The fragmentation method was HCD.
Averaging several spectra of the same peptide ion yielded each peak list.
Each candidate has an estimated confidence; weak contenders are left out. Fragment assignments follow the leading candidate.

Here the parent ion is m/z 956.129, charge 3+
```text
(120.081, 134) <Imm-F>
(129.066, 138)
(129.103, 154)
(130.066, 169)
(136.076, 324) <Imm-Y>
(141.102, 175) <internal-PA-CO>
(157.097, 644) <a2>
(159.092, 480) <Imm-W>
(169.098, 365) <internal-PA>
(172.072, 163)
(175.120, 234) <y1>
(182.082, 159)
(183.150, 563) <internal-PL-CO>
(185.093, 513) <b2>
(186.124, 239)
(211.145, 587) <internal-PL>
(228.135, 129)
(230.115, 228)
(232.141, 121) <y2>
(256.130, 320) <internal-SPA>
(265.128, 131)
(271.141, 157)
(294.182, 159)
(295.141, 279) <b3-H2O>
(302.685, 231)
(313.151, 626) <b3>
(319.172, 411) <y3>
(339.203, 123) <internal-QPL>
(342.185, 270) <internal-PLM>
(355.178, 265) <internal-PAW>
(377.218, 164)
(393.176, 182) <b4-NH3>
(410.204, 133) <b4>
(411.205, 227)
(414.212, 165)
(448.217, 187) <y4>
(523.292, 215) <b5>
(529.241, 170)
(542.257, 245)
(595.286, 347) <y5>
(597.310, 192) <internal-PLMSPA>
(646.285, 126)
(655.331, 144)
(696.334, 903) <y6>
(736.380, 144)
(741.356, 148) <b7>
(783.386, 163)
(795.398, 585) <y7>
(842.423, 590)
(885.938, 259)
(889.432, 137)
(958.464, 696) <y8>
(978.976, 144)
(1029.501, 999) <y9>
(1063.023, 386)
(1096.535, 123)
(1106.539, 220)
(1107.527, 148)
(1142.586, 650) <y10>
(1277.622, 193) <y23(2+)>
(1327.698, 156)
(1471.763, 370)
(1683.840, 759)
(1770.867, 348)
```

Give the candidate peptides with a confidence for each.
1. SPQPLMSPAWSPDGSK[Carboxymethyl]LAYVTFESGR, 0.99

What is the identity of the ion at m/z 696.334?
What appears at m/z 696.334 is y6, namely the last 6 residues (TFESGR), charge 1+.

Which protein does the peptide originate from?
Tol-Pal system protein TolB (tolB, P0A855), residues 198 to 223.

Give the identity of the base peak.
m/z 1029.501 is y9: the last 9 residues (AYVTFESGR), charge 1+.